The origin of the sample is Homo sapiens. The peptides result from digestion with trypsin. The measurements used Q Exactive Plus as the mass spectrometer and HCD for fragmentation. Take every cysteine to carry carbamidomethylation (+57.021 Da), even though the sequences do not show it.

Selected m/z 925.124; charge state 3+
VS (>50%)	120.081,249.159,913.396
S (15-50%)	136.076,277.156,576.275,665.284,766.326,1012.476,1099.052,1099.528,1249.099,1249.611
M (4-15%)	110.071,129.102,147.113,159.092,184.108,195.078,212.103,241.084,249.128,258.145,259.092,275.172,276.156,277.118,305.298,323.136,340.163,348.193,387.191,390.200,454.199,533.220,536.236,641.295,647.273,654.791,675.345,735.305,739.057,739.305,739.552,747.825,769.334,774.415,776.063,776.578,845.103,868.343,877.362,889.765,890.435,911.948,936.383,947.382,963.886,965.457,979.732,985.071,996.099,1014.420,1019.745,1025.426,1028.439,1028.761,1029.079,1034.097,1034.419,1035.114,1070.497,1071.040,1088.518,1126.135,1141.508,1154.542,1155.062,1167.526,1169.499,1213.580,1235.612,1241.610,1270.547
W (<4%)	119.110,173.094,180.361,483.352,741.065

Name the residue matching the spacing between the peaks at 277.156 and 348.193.
Gap of 71.037 observed, consistent with residue mass 71.037 for alanine (A).

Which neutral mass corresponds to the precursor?
2772.350 Da, found by subtracting 1.00728 from the m/z and multiplying the difference by 3.

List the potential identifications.
YIATQGPLPHTCAQFWQVVWDQK (0.99)

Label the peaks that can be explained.
110.07,H immonium
120.08,F immonium
129.10,y1-H2O
136.08,Y immonium
147.11,y1
159.09,W immonium
173.09,int AT
249.16,a2
258.15,y2-NH3
275.17,y2
277.16,b2
348.19,b3
390.20,y3
576.28,y4
675.35,y5
774.42,y6
965.46,y15++
1099.05,y18++
1099.53,b19++
1154.54,y19-NH3++
1213.58,y20++
1235.61,y9
1241.61,b21-NH3++
1249.10,y21++
1249.61,y21++ M+1

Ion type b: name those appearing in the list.
b2, b3 and b19.

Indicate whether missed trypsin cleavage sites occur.
The peptide contains none.